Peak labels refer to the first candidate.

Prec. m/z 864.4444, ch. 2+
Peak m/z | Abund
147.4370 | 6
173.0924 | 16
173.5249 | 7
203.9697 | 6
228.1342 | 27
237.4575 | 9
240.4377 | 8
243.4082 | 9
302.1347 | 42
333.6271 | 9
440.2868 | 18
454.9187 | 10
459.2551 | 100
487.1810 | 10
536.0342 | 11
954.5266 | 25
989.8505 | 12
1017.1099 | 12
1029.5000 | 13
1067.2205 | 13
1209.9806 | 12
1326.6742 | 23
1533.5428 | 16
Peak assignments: 459.2551 y5, 228.1342 b2, 954.5266 y10
Peptide call: NLATSADTPPSTIPGTGK
Estimated confidence: weak
Other contenders: -

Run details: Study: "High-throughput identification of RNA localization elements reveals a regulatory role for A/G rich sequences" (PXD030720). Sampled organism(s): Mus musculus. Experimental condition: material: RNA pull-down eluate from differentiated neuronal cell lysate; extract: desthiobiotinylated RNA affinity purification. Peptides were produced with trypsin as the protease. These spectra were measured on Q Exactive HF. Where isotope peaks gave a fragment's charge, it was converted to its singly charged m/z.